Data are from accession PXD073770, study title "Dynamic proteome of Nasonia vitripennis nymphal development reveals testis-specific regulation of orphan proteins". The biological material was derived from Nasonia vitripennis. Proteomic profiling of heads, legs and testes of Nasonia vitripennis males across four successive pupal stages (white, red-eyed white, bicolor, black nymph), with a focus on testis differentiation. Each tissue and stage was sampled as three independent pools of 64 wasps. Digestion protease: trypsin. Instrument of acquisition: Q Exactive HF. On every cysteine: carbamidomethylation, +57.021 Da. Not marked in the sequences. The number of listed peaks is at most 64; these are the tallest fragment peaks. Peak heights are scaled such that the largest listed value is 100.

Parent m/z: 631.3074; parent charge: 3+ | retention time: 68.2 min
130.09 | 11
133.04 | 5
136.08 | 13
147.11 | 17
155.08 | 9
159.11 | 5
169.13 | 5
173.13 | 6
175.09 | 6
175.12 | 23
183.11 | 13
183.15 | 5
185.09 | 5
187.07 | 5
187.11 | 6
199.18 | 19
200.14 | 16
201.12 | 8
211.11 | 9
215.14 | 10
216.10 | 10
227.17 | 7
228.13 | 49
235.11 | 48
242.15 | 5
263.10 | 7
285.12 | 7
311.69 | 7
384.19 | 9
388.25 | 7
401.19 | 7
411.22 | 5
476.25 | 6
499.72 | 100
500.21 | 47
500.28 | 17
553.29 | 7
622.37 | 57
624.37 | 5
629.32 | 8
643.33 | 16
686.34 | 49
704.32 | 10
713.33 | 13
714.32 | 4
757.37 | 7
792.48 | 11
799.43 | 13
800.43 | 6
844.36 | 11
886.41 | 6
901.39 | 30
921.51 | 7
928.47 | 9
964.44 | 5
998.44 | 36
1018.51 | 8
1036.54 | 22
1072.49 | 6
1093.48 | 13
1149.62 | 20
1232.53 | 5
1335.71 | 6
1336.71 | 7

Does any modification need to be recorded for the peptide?
Modifications to report: none.

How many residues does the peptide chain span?
The peptide is 16 residues long.

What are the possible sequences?
DPTKDFPYEIGEPIDR, near certain

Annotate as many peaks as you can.
m/z 136.08: immonium Y
m/z 175.12: y1
m/z 185.09: a2
m/z 401.19: b7^2
m/z 500.28: y4
m/z 629.32: y5
m/z 686.34: y6
m/z 704.32: b6
m/z 799.43: y7
m/z 928.47: y8
m/z 964.44: b8
m/z 1093.48: b9
Further peaks fit a co-eluting peptide: LNISQSVIDEGIPHLQK [z=3] - y1 147.11, b2 228.13, y3 388.25, y5 622.37, y8 921.51, y9 1036.54, y10 1149.62